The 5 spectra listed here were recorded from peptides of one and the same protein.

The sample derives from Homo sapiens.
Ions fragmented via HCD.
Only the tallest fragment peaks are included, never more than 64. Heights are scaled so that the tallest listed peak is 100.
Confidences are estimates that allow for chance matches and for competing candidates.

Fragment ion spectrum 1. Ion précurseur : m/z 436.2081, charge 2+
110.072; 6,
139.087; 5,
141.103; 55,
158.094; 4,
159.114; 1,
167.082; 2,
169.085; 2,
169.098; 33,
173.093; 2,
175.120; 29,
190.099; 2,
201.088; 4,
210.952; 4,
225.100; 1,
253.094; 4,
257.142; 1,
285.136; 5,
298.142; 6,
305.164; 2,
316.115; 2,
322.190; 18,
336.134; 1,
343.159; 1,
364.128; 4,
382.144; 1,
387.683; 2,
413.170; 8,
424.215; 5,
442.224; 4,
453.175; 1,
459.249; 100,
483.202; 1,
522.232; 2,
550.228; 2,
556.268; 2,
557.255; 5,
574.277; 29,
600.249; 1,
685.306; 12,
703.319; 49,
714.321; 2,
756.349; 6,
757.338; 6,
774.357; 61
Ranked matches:
  PAEDHFR: 0.99
What each peak is: H immonium (110.072); a2 (141.103); y1-NH3 (158.094); b2 (169.098); internal-AE-CO (173.093); y1 (175.120); internal-AE (201.088); internal-DH-CO (225.100); internal-DH (253.094); internal-HF-CO (257.142); internal-HF (285.136); b3 (298.142); y2-NH3 (305.164); internal-AED (316.115); y2 (322.190); y5-H2O^2+ (343.159); y6^2+ (387.683); b4 (413.170); y3-NH3 (442.224); internal-AEDH (453.175); y3 (459.249); a5 (522.232); b5 (550.228); y4-H2O (556.268); y4-NH3 (557.255); y4 (574.277); y5-H2O (685.306); y5 (703.319); y6-H2O (756.349); y6-NH3 (757.338); y6 (774.357)

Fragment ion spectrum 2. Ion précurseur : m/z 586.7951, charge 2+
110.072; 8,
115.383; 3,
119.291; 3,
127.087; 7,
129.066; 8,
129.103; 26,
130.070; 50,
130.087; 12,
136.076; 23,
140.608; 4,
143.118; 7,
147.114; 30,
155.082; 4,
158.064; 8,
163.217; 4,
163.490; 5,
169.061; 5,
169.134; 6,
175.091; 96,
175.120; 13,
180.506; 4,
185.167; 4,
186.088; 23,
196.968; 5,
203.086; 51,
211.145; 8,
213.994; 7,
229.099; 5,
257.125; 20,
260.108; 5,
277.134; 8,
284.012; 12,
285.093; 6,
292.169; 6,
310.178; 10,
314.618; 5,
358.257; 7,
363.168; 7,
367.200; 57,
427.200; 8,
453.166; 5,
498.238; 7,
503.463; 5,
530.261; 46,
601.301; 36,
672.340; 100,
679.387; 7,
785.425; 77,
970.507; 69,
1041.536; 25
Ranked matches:
  MAGQLAAYGYK: 0.99
What each peak is: internal-AG (129.066); y1-H2O (129.103); y1-NH3 (130.087); Y immonium (136.076); y1 (147.114); a2 (175.091); internal-GQ (186.088); b2 (203.086); internal-AGQ (257.125); b3 (260.108); y2-H2O (292.169); y2 (310.178); internal-AAYG (363.168); y3 (367.200); y4 (530.261); y5 (601.301); y6 (672.340); y7 (785.425); y9 (970.507); y10 (1041.536)

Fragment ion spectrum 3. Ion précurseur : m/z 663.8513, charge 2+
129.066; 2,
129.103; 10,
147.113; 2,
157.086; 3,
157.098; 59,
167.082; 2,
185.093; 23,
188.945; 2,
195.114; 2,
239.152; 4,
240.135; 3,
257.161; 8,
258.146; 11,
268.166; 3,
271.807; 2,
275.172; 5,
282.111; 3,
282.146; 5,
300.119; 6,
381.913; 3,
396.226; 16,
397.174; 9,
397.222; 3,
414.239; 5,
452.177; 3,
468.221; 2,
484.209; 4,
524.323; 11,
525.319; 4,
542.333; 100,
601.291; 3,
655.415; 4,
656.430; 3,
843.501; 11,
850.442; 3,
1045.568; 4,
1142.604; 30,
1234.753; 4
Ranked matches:
  SPPSDSTIPGIQK: 0.99
What each peak is: y1-H2O (129.103); y1 (147.113); a2 (157.098); b2-H2O (167.082); b2 (185.093); internal-PP (195.114); y2-H2O (257.161); y2-NH3 (258.146); internal-IPG (268.166); y2 (275.172); internal-PSD-H2O (282.111); b3 (282.146); internal-PSD (300.119); internal-PGIQ (396.226); internal-PPSD (397.174); b5 (484.209); y5 (542.333); y6 (655.415); y8 (843.501); y10 (1045.568); y11 (1142.604)

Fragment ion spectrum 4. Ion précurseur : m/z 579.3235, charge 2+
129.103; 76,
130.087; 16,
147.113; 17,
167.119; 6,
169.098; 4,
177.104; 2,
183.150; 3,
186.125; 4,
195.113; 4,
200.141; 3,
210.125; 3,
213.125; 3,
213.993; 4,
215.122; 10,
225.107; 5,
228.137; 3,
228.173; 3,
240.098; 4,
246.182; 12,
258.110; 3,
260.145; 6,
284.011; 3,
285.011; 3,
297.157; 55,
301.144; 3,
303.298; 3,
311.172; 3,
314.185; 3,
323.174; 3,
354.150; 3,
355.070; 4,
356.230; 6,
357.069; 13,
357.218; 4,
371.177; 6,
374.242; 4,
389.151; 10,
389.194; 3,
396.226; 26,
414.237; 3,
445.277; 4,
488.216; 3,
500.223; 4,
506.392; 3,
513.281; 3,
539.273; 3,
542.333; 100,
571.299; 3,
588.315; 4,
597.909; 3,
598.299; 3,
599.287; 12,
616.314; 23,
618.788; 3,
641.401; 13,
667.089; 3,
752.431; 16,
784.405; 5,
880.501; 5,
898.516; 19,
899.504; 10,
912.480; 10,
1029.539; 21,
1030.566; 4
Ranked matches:
  KMEQVPAQVK: 0.99
What each peak is: y1-H2O (129.103); y1-NH3 (130.087); y1 (147.113); internal-PA (169.098); internal-QV-CO (200.141); internal-QV (228.137); y2-H2O (228.173); internal-EQ-H2O (240.098); y2 (246.182); internal-EQ (258.110); b2 (260.145); internal-PAQ (297.157); y3-H2O (356.230); y3-NH3 (357.218); b3-H2O (371.177); y3 (374.242); internal-MEQ (389.151); internal-QVPA (396.226); y4 (445.277); internal-MEQV (488.216); b4-NH3 (500.223); y5 (542.333); b5-H2O (598.299); b5-NH3 (599.287); b5 (616.314); y6 (641.401); y7-NH3 (752.431); b7 (784.405); y8-H2O (880.501); y9 (1029.539)

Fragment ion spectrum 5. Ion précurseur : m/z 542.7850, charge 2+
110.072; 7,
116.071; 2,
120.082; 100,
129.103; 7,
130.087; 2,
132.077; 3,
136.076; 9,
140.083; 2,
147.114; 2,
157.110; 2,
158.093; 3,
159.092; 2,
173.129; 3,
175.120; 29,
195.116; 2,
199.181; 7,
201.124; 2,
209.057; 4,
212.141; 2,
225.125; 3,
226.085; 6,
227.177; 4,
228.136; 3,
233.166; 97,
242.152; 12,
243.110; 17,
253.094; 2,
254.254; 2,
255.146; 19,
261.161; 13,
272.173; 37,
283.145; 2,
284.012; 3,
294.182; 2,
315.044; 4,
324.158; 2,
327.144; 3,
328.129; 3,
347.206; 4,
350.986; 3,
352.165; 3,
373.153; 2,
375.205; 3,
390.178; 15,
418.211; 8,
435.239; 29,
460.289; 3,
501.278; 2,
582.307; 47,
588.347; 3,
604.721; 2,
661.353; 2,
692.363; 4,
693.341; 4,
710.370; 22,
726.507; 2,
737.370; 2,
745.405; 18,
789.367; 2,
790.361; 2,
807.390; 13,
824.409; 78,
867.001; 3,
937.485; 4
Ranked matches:
  FINQFYPR: 0.99
What each peak is: F immonium (120.082); Y immonium (136.076); y1-H2O (157.110); y1-NH3 (158.093); y1 (175.120); internal-IN (228.136); a2 (233.166); internal-NQ (243.110); y2-NH3 (255.146); b2 (261.161); y2 (272.173); y4-NH3^2+ (283.145); a3 (347.206); b3 (375.205); internal-NQF (390.178); y3-NH3 (418.211); y3 (435.239); y4 (582.307); y5-NH3 (693.341); y5 (710.370); y6-NH3 (807.390); y6 (824.409); y7 (937.485)

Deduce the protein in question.
Threonylcarbamoyladenosine tRNA methylthiotransferase (CDKAL1, Q5VV42).

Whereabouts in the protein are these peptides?
SPPSDSTIPGIQK (53-65), MAGQLAAYGYK (83-93), PAEDHFR (114-120), FINQFYPR (390-397), KMEQVPAQVK (404-413).

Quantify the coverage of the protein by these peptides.
49 out of 579 residues (8%).